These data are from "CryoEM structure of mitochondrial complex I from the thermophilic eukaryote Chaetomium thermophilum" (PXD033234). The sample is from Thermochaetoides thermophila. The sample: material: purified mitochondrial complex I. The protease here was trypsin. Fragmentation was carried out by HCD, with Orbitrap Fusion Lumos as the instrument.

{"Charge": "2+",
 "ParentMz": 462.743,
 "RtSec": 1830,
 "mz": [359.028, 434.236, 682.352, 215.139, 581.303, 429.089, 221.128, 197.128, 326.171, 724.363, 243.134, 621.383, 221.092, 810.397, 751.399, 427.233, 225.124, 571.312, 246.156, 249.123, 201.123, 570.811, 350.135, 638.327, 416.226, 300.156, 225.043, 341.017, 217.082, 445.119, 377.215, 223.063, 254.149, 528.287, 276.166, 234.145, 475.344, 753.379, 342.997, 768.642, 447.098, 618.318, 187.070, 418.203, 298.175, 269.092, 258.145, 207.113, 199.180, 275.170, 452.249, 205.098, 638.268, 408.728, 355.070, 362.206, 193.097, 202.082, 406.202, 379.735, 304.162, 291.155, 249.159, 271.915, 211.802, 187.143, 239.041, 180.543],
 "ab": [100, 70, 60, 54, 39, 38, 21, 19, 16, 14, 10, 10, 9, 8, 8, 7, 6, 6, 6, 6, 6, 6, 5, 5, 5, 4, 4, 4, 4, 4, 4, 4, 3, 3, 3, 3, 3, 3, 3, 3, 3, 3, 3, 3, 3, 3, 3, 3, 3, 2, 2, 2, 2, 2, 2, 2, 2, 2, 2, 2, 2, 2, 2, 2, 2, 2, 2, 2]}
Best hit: EITFGTTR
Estimated confidence: confident
Monoisotopic mass: 923.4712 Da | Explained intensity: 46% | Bond coverage: 5 of 7 | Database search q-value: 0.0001 | Source protein: T-complex protein 1 subunit epsilon (CTHT_0044220, G0S918) | Protein positions: 367-374 | Residues whose order the peaks leave open: E1-I2, T7-R8
Matched peaks: y2 at 276.17 | y3 at 377.22 | y4 at 434.24 | y5 at 581.30 | y5(2+) at 291.16 | y6 at 682.35 | b2 at 243.13 | y4-H2O at 416.23 | b2-H2O at 225.12 | b3-H2O at 326.17 | a2 at 215.14 | int FG at 205.10 | int TF-CO at 221.13 | int TF at 249.12 | int ITF at 362.21